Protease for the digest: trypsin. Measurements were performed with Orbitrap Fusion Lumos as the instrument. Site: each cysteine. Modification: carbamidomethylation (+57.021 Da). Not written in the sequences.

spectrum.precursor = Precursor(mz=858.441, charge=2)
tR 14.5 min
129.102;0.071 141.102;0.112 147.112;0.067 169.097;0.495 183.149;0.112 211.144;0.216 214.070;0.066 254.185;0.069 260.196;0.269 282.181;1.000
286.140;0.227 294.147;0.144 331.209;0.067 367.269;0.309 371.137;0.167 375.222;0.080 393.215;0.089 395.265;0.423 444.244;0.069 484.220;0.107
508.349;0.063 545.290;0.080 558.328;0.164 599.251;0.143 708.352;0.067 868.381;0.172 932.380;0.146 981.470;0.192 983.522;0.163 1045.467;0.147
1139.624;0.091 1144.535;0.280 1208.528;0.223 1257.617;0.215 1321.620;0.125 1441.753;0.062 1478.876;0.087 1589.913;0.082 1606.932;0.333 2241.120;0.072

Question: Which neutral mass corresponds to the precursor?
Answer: 1714.867 Da; that is (m/z − 1.00728) times 2.

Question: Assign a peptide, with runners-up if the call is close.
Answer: IPAILYLCYTDVM(+15.99)K - confident

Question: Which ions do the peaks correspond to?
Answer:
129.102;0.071[y1-18] 141.102;0.112[?] 147.112;0.067[y1] 169.097;0.495[?] 183.149;0.112[a2] 211.144;0.216[b2] 214.070;0.066[?] 254.185;0.069[a3] 260.196;0.269[?] 282.181;1.000[b3]
286.140;0.227[?] 294.147;0.144[y2] 331.209;0.067[?] 367.269;0.309[a4] 371.137;0.167[?] 375.222;0.080[?] 393.215;0.089[y3] 395.265;0.423[b4] 444.244;0.069[y4-64] 484.220;0.107[?]
508.349;0.063[b5] 545.290;0.080[y5-64] 558.328;0.164[PAILY internal] 599.251;0.143[?] 708.352;0.067[y6-64] 868.381;0.172[y7-64] 932.380;0.146[y7] 981.470;0.192[y8-64] 983.522;0.163[?] 1045.467;0.147[y8]
1139.624;0.091[?] 1144.535;0.280[y9-64] 1208.528;0.223[y9] 1257.617;0.215[y10-64] 1321.620;0.125[y10] 1441.753;0.062[?] 1478.876;0.087[?] 1589.913;0.082[?] 1606.932;0.333[?] 2241.120;0.072[?]

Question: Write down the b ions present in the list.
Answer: b2, b3, b4 and b5.